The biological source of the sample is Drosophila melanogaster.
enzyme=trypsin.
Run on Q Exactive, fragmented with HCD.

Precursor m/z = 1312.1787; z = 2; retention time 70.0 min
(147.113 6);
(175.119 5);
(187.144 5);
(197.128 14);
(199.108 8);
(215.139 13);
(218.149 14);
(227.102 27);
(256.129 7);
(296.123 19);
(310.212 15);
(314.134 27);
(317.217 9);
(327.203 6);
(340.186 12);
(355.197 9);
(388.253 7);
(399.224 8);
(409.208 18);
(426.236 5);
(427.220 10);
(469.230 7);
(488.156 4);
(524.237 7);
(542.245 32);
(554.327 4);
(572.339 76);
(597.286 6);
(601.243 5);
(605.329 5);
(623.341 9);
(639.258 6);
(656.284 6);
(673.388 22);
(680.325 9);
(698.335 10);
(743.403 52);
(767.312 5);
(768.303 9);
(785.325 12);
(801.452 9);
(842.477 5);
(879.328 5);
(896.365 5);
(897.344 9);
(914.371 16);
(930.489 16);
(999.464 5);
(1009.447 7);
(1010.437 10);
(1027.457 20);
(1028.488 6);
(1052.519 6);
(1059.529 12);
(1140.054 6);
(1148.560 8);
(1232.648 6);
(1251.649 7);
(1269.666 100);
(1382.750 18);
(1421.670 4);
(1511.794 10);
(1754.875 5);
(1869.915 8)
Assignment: ITIPESIDNEELPLEEQTPSAVAK
Posterior probability: 90%
PTMs: none | Elemental formula: C114H187N27O43 | Monoisotopic mass: 2622.3276 Da | Mass error: +5.8 ppm | Share of listed intensity explained: 69% | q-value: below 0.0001 | Stretches of unproven order: I1-T2, P4-I7, N9-E10, P13-L14, P19-S20
Fragment matches: 147.113 (y_1), 218.149 (y_2), 317.217 (y_3), 388.253 (y_4), 572.339 (y_6), 673.388 (y_7), 801.452 (y_8), 930.489 (y_9), 1059.529 (y_10), 1269.666 (y_12), 1382.750 (y_13), 1511.794 (y_14), 1754.875 (y_16), 1869.915 (y_17), 1148.560 (y_21++), 215.139 (b_2), 1251.649 (y_12-H2O), 1140.054 (y_21-NH3++), 197.128 (b_2-H2O), 310.212 (b_3-H2O), 623.341 (b_6-H2O), 187.144 (a_2), 199.108 (TP internal), 227.102 (PE internal), 256.129 (PSA internal), 296.123 (PES-H2O internal), 314.134 (PES internal), 340.186 (IPE internal), 355.197 (PSAV internal), 426.236 (PSAVA internal), 427.220 (IPES internal), 469.230 (EELP internal), 542.245 (PESID internal), 597.286 (PLEEQ internal), 656.284 (PESIDN internal), 698.335 (PLEEQT internal)